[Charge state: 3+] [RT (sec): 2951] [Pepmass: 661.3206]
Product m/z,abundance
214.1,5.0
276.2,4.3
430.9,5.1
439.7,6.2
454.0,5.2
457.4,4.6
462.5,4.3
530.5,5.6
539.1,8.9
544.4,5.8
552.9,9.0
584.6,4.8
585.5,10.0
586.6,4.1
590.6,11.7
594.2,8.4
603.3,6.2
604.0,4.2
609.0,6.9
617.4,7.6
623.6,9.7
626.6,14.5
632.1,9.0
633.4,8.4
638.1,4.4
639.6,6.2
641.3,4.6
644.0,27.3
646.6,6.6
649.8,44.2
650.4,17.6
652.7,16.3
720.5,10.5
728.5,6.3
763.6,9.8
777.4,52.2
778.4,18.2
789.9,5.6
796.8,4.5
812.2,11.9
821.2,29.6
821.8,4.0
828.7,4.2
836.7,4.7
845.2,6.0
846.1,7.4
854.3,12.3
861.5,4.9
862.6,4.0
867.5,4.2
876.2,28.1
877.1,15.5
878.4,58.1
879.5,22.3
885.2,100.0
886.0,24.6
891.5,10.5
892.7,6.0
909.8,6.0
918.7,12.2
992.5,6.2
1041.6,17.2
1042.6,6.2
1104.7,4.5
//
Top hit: NVKDKINEYTGSNNEEK
ID confidence: 0.99
Monoisotopic mass: 1980.9389 Da
Precursor mass error: +0.6 ppm
Backbone bonds with an ion: 10 of 16
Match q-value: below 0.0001
Observed mass: 1980.940 Da
Peak annotations:
- y15²⁺, 885.2
- y8, 878.4
- y7, 777.4
- y14²⁺, 821.2
- y15-H2O²⁺, 876.2
- y8 M+1, 879.5
- y7 M+1, 778.4
- y9, 1041.6
- b15²⁺, 854.3
- b16²⁺, 918.7
- y15³⁺, 590.6
- y6, 720.5
- b5, 585.5
- y13²⁺, 763.6
- b9²⁺, 552.9
- b11²⁺, 632.1
- y8²⁺, 439.7
- y9 M+1, 1042.6
- b2, 214.1
- b4, 457.4
- b9, 1104.7
- y2, 276.2
- b5 M+1, 586.6

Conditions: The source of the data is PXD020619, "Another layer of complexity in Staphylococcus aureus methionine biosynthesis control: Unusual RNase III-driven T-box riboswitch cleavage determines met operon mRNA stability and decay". Species: Staphylococcus aureus subsp. aureus str. Newman. enzyme=trypsin. The experiment used CID for fragmentation. Fragment masses are of low resolution, good to about 0.5 m/z.